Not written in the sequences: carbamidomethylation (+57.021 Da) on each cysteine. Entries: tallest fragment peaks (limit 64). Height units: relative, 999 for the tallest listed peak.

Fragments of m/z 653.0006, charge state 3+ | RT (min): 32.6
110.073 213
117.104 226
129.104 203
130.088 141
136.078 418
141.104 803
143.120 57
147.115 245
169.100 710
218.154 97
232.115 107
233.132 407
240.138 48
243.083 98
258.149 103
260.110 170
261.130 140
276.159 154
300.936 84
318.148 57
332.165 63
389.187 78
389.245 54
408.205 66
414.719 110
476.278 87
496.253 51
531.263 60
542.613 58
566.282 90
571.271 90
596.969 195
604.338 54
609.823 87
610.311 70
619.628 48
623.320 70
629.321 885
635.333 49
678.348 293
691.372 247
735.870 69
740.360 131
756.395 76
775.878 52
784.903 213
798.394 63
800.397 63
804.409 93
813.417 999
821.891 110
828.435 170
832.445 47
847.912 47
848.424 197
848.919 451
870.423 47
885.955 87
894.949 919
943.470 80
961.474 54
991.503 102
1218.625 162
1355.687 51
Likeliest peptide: APYGGGVHGGLYHSQSIEK (almost certain)
Modifications: none
Chemical formula: C87H129N25O27
Theoretical neutral mass: 1955.9490 Da
Error: +15.8 ppm
Explained intensity: 72%
Bond coverage: 15 of 18
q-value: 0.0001
Taxon: Brochothrix thermosphacta
Observed mass: 1955.980 Da
Peak annotations: 813.417 [y16^2+], 894.949 [y17^2+], 629.321 [y18^3+], 141.104 [a2], 169.100 [b2], 136.078 [immonium Y], 678.348 [y12^2+], 691.372 [y6], 147.115 [y1], 784.903 [y15^2+], 110.073 [immonium H], 129.104 [y1-H2O], 596.969 [y17^3+], 828.435 [y7], 1218.625 [y11], 276.159 [y2], 130.088 [y1-NH3], 414.719 [y7^2+], 258.149 [y2-H2O], 991.503 [y8], 804.409 [y16-H2O^2+], 476.278 [y4], 609.823 [y11^2+], 943.470 [y18^2+], 389.187 [b4], 756.395 [y14^2+], 332.165 [b3], 531.263 [PYGGGV internal], 542.613 [y16^3+], 318.148 [PYG internal], 604.338 [y5], 389.245 [y3], 775.878 [b16-H2O^2+], 496.253 [y8^2+], 1355.687 [y12]

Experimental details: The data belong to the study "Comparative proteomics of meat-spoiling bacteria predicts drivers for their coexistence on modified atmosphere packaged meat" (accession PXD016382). Experimental condition: material: bacterial cells; medium: meat simulation medium; time: exponential growth phase. Peptides were produced with trypsin as the protease. Spectra from Q Exactive HF-X, fragmentation method HCD.